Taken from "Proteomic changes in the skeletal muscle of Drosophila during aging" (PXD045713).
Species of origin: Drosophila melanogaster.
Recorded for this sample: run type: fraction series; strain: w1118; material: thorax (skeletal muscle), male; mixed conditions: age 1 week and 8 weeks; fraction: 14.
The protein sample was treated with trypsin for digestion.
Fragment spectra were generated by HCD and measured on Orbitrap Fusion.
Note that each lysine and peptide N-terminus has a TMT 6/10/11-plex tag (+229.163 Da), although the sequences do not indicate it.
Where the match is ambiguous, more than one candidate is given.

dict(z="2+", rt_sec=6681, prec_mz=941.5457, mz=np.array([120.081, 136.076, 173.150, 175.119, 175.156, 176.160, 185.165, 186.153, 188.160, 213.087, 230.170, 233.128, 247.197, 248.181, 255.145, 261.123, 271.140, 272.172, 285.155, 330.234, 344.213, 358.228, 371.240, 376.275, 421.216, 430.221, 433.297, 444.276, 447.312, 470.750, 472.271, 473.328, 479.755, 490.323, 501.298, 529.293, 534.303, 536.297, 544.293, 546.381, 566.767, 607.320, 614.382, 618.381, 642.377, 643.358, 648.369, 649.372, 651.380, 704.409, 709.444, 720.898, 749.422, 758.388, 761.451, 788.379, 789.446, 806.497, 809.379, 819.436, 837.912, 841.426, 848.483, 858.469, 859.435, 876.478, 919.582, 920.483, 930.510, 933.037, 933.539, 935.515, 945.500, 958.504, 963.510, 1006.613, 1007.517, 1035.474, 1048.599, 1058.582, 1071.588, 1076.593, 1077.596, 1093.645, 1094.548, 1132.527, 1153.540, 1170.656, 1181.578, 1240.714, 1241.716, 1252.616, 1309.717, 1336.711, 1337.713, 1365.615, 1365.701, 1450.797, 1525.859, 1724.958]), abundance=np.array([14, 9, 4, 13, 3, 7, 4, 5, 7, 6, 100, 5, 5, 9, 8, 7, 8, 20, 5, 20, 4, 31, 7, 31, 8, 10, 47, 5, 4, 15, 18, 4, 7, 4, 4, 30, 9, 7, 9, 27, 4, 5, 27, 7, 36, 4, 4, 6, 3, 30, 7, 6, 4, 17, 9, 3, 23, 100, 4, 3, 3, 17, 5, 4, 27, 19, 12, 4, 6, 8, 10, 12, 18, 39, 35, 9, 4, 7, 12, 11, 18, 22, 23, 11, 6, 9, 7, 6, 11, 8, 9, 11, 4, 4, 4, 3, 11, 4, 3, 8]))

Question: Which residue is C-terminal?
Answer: Lysine, i.e. K.

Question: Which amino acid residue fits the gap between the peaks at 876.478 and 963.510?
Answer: Here the gap is 87.032, a match for serine (S) with its residue mass of 87.032.

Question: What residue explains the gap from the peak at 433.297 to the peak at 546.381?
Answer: The observed gap, 113.084, agrees with the residue mass of leucine or isoleucine (L/I), 113.084.

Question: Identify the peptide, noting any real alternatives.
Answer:
* QNGLFSSLPYLGK: 99%

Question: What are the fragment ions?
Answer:
y1 376.275
y2 433.297
y3 546.381
y4 709.444
y5 806.497
y6 919.582
y7 1006.613
y8 1093.645
y9 1240.714
b1 358.228
b2 472.271
b3 529.293
b4 642.377
b5 789.446
b6 876.478
b7 963.510
b8 1076.593
b10 1336.711
b6-H2O 858.469
b7-H2O 945.500
b8-H2O 1058.582
a1 330.234
a2 444.276
a3 501.298
a4 614.382
a5 761.451
a6 848.483
a7 935.515
a8 1048.599
prec-NH3²⁺ 933.037
internal PY-CO 233.128
internal PY 261.123
internal NGL 285.155
F immonium 120.081
Y immonium 136.076
whole tag 230.170
prec-NH3²⁺ M+1 933.539
b8 M+1 1077.596
y9 M+1 1241.716
b10 M+1 1337.713

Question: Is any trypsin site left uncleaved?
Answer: No missed cleavages.

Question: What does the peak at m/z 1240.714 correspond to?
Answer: At m/z 1240.714: y9, corresponding to the last 9 residues (FSSLPYLGK), charge 1+.